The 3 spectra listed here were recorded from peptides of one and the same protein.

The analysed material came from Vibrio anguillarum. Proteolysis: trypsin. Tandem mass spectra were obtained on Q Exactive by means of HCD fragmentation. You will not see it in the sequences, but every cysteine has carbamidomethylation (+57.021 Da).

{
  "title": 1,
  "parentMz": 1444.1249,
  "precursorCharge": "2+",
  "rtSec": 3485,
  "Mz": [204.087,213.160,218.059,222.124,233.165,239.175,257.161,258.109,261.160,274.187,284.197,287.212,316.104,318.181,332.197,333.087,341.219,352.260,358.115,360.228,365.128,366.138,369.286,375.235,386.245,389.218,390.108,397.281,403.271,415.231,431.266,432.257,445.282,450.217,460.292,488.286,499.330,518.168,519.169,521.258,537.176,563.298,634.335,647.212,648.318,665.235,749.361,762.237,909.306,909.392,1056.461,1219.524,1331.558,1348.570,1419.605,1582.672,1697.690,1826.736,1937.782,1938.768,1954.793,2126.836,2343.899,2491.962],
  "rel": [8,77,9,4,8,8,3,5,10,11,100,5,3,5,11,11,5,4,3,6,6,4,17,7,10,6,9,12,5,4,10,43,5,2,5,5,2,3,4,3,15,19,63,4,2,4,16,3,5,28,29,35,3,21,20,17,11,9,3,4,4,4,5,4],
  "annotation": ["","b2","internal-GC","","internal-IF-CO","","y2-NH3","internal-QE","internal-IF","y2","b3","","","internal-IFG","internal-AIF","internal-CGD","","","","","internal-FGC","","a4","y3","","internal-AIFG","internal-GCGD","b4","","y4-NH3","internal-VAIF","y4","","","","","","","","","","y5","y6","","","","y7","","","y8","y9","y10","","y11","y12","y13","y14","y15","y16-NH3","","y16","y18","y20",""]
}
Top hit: LVAIFGCGDQEDYAEYFCDAMGTVR
Certainty: 99%
Other contenders: none close

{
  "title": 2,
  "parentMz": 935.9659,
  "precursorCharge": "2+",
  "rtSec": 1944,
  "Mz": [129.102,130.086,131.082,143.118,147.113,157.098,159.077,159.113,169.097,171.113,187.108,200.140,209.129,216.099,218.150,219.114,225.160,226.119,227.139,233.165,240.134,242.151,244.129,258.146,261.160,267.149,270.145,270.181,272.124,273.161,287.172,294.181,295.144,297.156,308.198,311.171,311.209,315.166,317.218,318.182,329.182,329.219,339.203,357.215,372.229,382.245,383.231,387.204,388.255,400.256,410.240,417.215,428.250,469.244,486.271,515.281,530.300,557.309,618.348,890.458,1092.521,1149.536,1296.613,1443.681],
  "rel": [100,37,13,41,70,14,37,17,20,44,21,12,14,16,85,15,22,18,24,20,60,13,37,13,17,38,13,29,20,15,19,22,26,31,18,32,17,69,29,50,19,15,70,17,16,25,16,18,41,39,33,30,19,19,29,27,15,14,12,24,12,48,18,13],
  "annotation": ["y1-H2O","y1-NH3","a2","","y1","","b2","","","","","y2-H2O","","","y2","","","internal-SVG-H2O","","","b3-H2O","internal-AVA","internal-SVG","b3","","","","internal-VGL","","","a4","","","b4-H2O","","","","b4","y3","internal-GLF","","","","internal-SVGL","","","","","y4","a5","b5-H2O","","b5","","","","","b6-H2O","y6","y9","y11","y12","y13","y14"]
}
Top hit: ASVGLFFGSDTGNTEAVAK
Certainty: 99%
Other contenders: none close

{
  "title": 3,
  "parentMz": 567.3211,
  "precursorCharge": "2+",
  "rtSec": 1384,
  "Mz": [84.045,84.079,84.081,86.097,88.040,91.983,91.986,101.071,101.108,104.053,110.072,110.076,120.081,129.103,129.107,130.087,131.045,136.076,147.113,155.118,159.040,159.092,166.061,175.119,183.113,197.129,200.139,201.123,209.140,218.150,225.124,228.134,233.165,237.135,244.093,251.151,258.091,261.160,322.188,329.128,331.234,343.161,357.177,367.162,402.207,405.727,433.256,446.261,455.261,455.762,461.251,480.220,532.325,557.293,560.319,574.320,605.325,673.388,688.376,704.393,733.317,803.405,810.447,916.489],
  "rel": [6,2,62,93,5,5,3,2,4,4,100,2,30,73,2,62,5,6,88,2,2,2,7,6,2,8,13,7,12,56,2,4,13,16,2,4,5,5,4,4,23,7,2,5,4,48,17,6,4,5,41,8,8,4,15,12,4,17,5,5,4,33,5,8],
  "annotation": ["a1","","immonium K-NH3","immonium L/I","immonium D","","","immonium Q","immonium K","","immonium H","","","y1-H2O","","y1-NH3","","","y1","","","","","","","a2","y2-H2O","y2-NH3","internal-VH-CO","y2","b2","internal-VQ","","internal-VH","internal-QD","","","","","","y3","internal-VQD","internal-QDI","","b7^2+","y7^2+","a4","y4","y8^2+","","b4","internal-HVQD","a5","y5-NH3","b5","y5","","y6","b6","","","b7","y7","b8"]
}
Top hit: [-17.0265]-QLVHVQDIAK
Certainty: 99%
Other contenders: none close

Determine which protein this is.
Flavodoxin (fldA, A0A191W5A5).

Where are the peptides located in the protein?
ASVGLFFGSDTGNTEAVAK (2-20), QLVHVQDIAK (29-38), LVAIFGCGDQEDYAEYFCDAMGTVR (82-106).

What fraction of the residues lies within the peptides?
The sequence coverage is 54 of 177 residues, equal to 31%.